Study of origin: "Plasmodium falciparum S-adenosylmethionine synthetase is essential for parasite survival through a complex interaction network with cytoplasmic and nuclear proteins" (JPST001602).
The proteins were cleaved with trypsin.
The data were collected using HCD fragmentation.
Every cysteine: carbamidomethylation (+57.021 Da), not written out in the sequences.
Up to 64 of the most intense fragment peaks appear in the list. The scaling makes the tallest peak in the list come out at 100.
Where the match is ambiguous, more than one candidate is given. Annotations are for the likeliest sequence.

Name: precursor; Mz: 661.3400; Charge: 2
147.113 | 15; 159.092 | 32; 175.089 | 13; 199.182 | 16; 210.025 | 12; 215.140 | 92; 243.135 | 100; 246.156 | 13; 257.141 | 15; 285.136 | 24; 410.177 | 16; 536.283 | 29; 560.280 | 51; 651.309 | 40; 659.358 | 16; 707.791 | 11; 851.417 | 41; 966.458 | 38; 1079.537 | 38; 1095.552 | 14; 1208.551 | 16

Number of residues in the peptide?
Residues: 12.

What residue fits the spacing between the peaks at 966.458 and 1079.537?
The interval measures 113.079 and matches leucine or isoleucine (L/I), residue mass 113.084.

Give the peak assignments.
[(147.113, "y1"), (215.140, "a2"), (243.135, "b2"), (536.283, "y5"), (651.309, "y6"), (851.417, "y8"), (966.458, "y9"), (1079.537, "y10")]

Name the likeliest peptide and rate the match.
IEIDSIDGFQGK, 99%